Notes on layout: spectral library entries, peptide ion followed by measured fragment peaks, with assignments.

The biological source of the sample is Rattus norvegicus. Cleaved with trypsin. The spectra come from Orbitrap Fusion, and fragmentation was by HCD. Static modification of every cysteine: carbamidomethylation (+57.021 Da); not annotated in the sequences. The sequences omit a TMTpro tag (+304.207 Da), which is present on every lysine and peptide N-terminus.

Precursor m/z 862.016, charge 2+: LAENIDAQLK
124.0869   103, 136.0758   36, 173.1495   62, 173.5008   147,
179.1697   45, 183.1492   35, 200.1030   37 internal AQ, 230.1702   521,
232.1769   126, 233.1803   176, 248.1937   53, 304.2305   65,
305.2143   603 tag ion, 315.1298   81 internal AEN, 388.2879   118, 390.3035   377 a1,
392.2463   32, 418.2985   999 b1, 428.2138   54 internal AENI, 441.1980   61,
450.3165   32, 451.3198   930 y1, 461.3408   39 a2, 468.2782   38,
479.7697   57, 489.3354   384 b2, 491.3147   31, 508.2803   99,
543.2409   33, 564.4037   487 y2, 590.3833   78 a3, 618.3779   398 b3,
635.4041   33, 674.4529   30 y3-H2O, 675.4358   88 y3-NH3, 692.4625   226 y3,
704.4259   81 a4, 732.4208   518 b4, 763.4996   466 y4, 807.4561   33,
817.5096   123 a5, 845.5051   258 b5, 853.0108   31 parent-H2O^2, 853.5049   68 parent-NH3^2,
878.5263   269 y5, 960.5314   571 b6, 991.6111   90 y6, 1031.5687   247 b7,
1048.5952   84, 1105.6530   95 y7, 1131.6318   57 a8, 1159.6276   310 b8,
1234.6971   55 y8, 1272.7113   116 b9, 1305.7334   138 y9, 1418.8162   45,
1493.8604   48, 1544.8698   32, 1548.8811   31, 1550.8804   48,
1561.8899   124, 1562.8898   146, 1566.8994   164, 1567.9054   215
Confidence: secure, 99%

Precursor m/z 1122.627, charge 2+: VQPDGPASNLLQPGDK
173.4976   102, 173.5023   78, 179.1695   19, 230.1702   182,
232.1766   33, 233.1802   61, 248.1940   17, 304.2300   26,
305.2143   208 tag ion, 315.1661   31 internal SNL, 323.1351   17, 341.1451   21 internal QPD,
370.1720   25 internal PASN, 376.2877   193 a1, 381.1403   31, 388.2878   64,
404.2827   517 b1, 418.2983   21, 438.1984   23 internal PDGPA, 451.3197   385 y1,
478.1931   19, 491.2570   30, 504.3463   71 a2, 532.3412   580 b2,
548.3727   47, 549.2302   38, 566.3464   42 y2, 623.3677   60 y3,
636.3351   22, 639.2722   40, 642.3488   32, 649.4188   19,
702.4090   35 y4-H2O, 719.4187   34, 720.4208   999 y4, 744.4210   270 b4,
752.3575   30, 769.4047   22, 779.4554   17, 801.4408   49 b5,
830.4673   48 y5-H2O, 831.4543   109 y5-NH3, 837.4443   17, 848.4794   43 y5,
863.3909   27, 865.4447   22, 889.4932   25, 912.4841   25 y15-NH3^2,
961.5621   36 y6, 969.5323   36 b7, 993.5007   34, 994.5017   44,
1056.5630   25 b8, 1070.0414   19, 1074.6482   17 y7, 1114.6097   20,
1170.6050   46 b9, 1283.6892   43 b10, 1284.6932   57 b10 iso1, 1396.7769   26 b11,
1397.7803   44, 1501.8384   26, 1524.8337   27 b12, 1525.8358   51
Confidence: secure, 99%